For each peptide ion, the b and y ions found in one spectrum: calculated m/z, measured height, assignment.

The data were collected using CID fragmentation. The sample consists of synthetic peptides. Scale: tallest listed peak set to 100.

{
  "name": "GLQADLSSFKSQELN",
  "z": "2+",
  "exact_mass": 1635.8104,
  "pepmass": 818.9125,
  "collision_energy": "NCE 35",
  "m_z": [752.886, 696.344, 919.452, 598.320, 685.352, 718.373, 1262.638, 1039.505, 1047.547, 952.473, 865.441, 1391.680, 772.384, 1134.579, 485.235, 1152.589, 733.860, 590.278, 631.822, 669.830, 790.402, 1267.616, 1338.654, 299.171, 370.208, 375.187, 503.246],
  "ab": [100, 36, 18, 16, 16, 15, 15, 14, 13, 11, 9, 9, 7, 7, 5, 5, 4, 3, 3, 3, 3, 3, 3, 2, 2, 2, 1],
  "annotation": ["b(14)++", "b(13)++", "b(9)", "b(6)", "b(7)", "y(6)", "b(12)", "y(9)", "b(10)", "y(8)", "y(7)", "b(13)", "b(8)", "b(11)", "b(5)", "y(10)", "y(13)++", "y(5)", "b(12)++", "y(12)++", "y(14)++", "y(11)", "y(12)", "b(3)", "b(4)", "y(3)", "y(4)"]
}

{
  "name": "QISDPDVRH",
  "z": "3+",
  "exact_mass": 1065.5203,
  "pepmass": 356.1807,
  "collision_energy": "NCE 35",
  "m_z": [312.178, 413.196, 206.127, 444.209, 369.680, 526.273, 156.077, 656.289, 411.246],
  "ab": [100, 34, 21, 11, 7, 7, 2, 2, 1],
  "annotation": ["y(2)", "y(7)++", "y(3)++", "b(4)", "y(6)++", "y(4)", "y(1)", "b(6)", "y(3)"]
}

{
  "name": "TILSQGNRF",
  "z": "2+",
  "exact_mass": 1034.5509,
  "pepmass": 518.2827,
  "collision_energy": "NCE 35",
  "m_z": [821.426, 708.342, 215.139, 411.217, 436.230, 493.252, 328.223, 621.310, 543.314, 415.255, 322.187, 467.759, 870.479, 311.159, 166.086, 600.335, 714.378],
  "ab": [100, 56, 49, 49, 39, 38, 21, 16, 11, 7, 5, 5, 5, 4, 3, 3, 2],
  "annotation": ["y(7)", "y(6)", "b(2)", "y(7)++", "y(3)", "y(4)", "b(3)", "y(5)", "b(5)", "b(4)", "y(2)", "y(8)++", "b(8)", "y(5)++", "y(1)", "b(6)", "b(7)"]
}

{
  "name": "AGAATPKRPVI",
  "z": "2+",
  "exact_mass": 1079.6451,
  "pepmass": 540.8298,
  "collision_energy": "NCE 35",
  "m_z": [709.472, 484.324, 475.283, 476.801, 505.311, 405.763, 810.520, 355.240, 469.241, 441.282, 328.223, 372.188, 753.437, 612.419, 200.103, 271.140, 377.222, 881.557, 425.748, 952.594],
  "ab": [100, 49, 26, 23, 20, 18, 15, 10, 9, 6, 5, 5, 5, 4, 3, 3, 3, 3, 2, 1],
  "annotation": ["y(6)", "y(4)", "b(10)++", "y(9)++", "y(10)++", "y(7)++", "y(7)", "y(6)++", "b(6)", "y(8)++", "y(3)", "b(5)", "b(8)", "y(5)", "b(3)", "b(4)", "b(8)++", "y(8)", "b(9)++", "y(9)"]
}

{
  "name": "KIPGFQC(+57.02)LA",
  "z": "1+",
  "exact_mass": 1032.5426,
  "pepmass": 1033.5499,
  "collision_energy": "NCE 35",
  "m_z": [792.371, 944.502, 905.455, 831.418, 671.388],
  "ab": [100, 19, 10, 6, 1],
  "annotation": ["y(7)", "b(8)", "y(8)", "b(7)", "b(6)"]
}

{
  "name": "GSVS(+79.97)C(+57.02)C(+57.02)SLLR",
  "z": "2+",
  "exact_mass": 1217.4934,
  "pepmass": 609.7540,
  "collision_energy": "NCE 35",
  "m_z": [488.319, 581.243, 975.379, 537.727, 288.203, 648.350, 808.380, 401.287, 571.158, 175.119, 244.129, 1044.389, 931.305, 404.694, 411.128, 818.221, 731.189, 324.679],
  "ab": [100, 83, 41, 37, 34, 32, 24, 21, 14, 12, 8, 7, 6, 5, 5, 4, 3, 2],
  "annotation": ["y(4)", "y(9)++", "y(7)", "y(8)++", "y(2)", "y(5)", "y(6)", "y(3)", "b(5)", "y(1)", "b(3)", "b(9)", "b(8)", "y(6)++", "b(4)", "b(7)", "b(6)", "y(5)++"]
}

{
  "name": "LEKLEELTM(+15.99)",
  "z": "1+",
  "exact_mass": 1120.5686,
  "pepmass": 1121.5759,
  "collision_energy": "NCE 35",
  "m_z": [855.482, 956.530, 613.356, 742.398, 879.449, 484.313, 751.354, 371.229, 638.270, 509.228, 1008.492],
  "ab": [100, 96, 55, 42, 21, 10, 7, 3, 3, 2, 2],
  "annotation": ["b(7)", "b(8)", "b(5)", "b(6)", "y(7)", "b(4)", "y(6)", "b(3)", "y(5)", "y(4)", "y(8)"]
}